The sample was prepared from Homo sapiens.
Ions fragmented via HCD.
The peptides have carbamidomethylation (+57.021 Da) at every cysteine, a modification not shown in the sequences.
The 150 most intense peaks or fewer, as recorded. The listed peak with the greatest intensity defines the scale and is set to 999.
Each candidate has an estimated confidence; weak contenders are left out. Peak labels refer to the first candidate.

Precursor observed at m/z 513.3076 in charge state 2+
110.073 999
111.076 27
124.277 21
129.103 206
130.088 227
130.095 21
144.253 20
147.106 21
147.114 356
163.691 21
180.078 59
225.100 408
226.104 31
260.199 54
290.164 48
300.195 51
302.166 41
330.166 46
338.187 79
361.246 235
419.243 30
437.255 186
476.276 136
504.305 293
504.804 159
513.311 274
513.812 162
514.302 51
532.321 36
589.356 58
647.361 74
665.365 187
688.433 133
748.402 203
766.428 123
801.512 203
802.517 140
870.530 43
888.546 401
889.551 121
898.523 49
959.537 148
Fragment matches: 147.11 -> y1 +K, 260.20 -> y2 +L, 361.25 -> y3 +T, 476.28 -> y4 +D, 589.36 -> y5 +I, 688.43 -> y6 +V, 801.51 -> y7 +L, 888.55 -> y8 +S, 225.10 -> b2 +HS, 338.19 -> b3 +L, 437.26 -> b4 +V, 665.37 -> b6 +ID, 766.43 -> b7 +T, 129.10 -> y1-H2O, 130.09 -> y1-NH3, 870.53 -> y8-H2O, 419.24 -> b4-H2O, 532.32 -> b5-H2O, 647.36 -> b6-H2O, 748.40 -> b7-H2O, 504.31 -> p-H2O^2, 513.31 -> p^2, 300.20 -> internal-SLV, 330.17 -> internal-IDT, 110.07 -> imm. H, 111.08 -> imm. H iso1, 226.10 -> b2 iso1, 504.80 -> p-H2O^2 iso1, 513.81 -> p^2 iso1, 802.52 -> y7 iso1, 889.55 -> y8 iso1
Peptide matches:
- HSLVIDTLK [firm]
Theoretical neutral mass: 1024.5917 Da
Precursor error: +8.7 ppm
Share of listed intensity explained: 92%
Protein: Prefoldin subunit 2 (PFDN2, Q9UHV9)
Protein positions: 54-62
Organism: Homo sapiens
Order not fixed by the main ion series: none